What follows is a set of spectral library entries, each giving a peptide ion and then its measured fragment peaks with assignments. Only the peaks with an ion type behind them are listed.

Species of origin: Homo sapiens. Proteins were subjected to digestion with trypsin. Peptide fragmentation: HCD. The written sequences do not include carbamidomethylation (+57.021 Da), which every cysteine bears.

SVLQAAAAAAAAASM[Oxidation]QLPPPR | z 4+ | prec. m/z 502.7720
[143.082,3] = internal AA
[159.113,12] = a2
[175.119,3] = y1
[187.108,9] = b2
[214.119,3] = internal AAA
[233.642,7] = y4^2+
[242.150,4] = internal LQ
[272.172,4] = y2
[276.101,3] = internal M[Oxidation]Q
[285.155,4] = internal AAAA
[363.134,5] = internal SM[Oxidation]Q
[369.226,10] = y3
[466.278,100] = y4
[499.286,4] = b5
[570.325,3] = b6
[579.365,5] = y5
[623.352,4] = b7-H2O
[641.366,4] = b7
[694.387,4] = b8-H2O
[707.417,5] = y6
[712.400,7] = b8
[783.438,6] = b9
[854.477,4] = b10
Confidence: 99%

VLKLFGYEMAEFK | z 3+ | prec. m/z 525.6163
[102.055,23] = imm E
[104.053,20] = imm M
[120.081,59] = imm F
[129.103,100] = y1-H2O
[130.086,14] = y1-NH3
[136.076,87] = imm Y
[147.113,25] = y1
[185.165,50] = a2
[201.087,12] = internal AE
[213.160,16] = b2
[242.186,20] = internal LK
[294.182,68] = y2
[332.128,19] = internal EMA
[405.214,18] = y3-H2O
[423.223,13] = y3
[494.261,52] = y4
[625.302,69] = y5
[658.428,19] = b6
[681.842,21] = y11^2+
[736.332,19] = y6-H2O
[738.388,25] = y12^2+
[754.344,44] = y6
[821.492,12] = b7
[974.430,18] = y8
[1121.496,26] = y9
[1234.580,19] = y10
Confidence: 99%